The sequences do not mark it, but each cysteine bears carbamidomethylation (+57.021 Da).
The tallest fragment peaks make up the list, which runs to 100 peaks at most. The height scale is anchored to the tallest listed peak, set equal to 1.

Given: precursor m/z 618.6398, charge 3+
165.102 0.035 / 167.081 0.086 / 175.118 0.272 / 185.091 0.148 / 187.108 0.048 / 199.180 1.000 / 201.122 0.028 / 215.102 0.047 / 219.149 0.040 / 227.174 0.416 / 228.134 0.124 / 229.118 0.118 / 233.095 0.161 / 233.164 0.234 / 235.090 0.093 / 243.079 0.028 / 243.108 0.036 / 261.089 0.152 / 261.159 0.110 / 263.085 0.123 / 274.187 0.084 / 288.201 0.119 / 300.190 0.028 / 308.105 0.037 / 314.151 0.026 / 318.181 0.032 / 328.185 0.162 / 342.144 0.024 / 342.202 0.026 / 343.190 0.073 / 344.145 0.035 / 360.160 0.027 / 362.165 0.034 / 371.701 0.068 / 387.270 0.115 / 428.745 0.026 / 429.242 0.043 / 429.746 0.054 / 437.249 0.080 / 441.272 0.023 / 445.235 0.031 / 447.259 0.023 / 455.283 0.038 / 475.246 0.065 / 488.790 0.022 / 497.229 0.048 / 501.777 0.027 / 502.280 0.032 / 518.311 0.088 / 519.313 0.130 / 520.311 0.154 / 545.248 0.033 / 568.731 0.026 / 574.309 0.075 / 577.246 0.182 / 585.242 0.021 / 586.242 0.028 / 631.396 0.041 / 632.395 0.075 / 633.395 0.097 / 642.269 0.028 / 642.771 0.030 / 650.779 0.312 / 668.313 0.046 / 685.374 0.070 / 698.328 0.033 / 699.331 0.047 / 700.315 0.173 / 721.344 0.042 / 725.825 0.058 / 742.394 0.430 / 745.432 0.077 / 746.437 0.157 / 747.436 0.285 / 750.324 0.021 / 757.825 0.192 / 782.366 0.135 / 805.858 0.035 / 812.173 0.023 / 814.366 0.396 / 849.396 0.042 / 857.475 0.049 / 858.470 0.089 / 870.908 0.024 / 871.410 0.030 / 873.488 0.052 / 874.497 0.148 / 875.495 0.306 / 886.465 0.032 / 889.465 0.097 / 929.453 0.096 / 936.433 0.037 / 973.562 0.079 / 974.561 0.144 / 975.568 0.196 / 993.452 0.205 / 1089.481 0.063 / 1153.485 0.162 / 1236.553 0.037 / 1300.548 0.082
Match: LILDVFCGSQM(+15.99)H(+15.99)FVR
How sure: low, 40%
Not ruled out: none of these (low, 60%)
Neutral mass: 1852.898 Da
What each peak is: 175.118 y1, 199.180 a2, 227.174 b2, 274.187 y2, 328.185 int. LDV, 342.202 int. ILD, 441.272 int. ILDV, 455.283 b4, 497.229 y8++, 545.248 y9-CH4SO++, 568.731 y9-NH3++, 574.309 y4, 577.246 y9++, 642.269 y10-NH3++, 642.771 y10-NH3++ iso1, 650.779 y10++, 668.313 y11-CH4SO++, 700.315 y11++, 721.344 y5, 725.825 y12-CH4SO++, 757.825 y12++, 782.366 y13-CH4SO++, 805.858 y13-NH3++, 814.366 y13++, 849.396 y6, 870.908 y14++, 871.410 y14++ iso1, 929.453 y8-CH4SO, 936.433 y7, 993.452 y8, 1089.481 y9-CH4SO, 1153.485 y9, 1236.553 y10-CH4SO, 1300.548 y10

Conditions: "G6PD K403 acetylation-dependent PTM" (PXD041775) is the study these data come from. This sample is of Homo sapiens origin. Recorded for this sample: strain: HEK293T; material: immunoprecipitated Flag-tagged G6PD (gel band); extract: anti-Flag immunoprecipitation, in-gel tryptic digest. The enzyme used for digestion was trypsin. The instrument was Q Exactive, and the fragmentation method was HCD.